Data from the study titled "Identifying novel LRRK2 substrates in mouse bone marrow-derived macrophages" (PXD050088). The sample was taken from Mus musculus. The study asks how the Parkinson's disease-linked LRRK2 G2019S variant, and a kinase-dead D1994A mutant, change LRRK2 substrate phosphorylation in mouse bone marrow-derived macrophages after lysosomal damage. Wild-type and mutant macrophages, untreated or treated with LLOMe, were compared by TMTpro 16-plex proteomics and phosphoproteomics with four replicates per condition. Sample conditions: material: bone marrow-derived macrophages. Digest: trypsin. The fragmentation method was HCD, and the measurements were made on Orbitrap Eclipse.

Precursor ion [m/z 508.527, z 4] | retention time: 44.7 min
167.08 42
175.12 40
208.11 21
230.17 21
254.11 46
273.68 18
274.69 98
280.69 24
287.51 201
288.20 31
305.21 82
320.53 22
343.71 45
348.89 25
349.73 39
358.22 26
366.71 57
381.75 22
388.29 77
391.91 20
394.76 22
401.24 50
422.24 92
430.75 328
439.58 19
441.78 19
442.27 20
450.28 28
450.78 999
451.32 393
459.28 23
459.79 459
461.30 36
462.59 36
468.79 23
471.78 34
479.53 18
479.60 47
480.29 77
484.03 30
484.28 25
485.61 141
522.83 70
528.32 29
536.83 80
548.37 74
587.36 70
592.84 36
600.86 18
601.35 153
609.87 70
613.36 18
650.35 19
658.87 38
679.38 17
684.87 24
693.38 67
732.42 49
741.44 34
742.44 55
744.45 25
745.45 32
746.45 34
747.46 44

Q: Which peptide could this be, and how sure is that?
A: (tmtpro)-RRAGDVLEDS(ph)PK(tmtpro), probability 0.99

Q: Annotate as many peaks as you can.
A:
274.69 y2(2+)
287.51 b5(3+)
305.21 whole tag
320.53 b6(3+)
358.22 b7(3+)
366.71 y4-H3PO4(2+)
401.24 b8(3+)
422.24 b5-NH3(2+)
430.75 b5(2+)
439.58 b9(3+)
451.32 y1
471.78 b6-NH3(2+)
480.29 b6(2+)
484.03 parent-H3PO4(4+)
484.28 parent-H3PO4(4+) M+1
528.32 b7-NH3(2+)
536.83 b7(2+)
548.37 y2
592.84 b8-NH3(2+)
601.35 b8(2+)
650.35 b9-NH3(2+)
658.87 b9(2+)
693.38 b10-H3PO4(2+)
732.42 y4-H3PO4

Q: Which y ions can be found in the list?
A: y1 and y2.

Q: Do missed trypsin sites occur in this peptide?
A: The peptide has 2, after R1 and R2.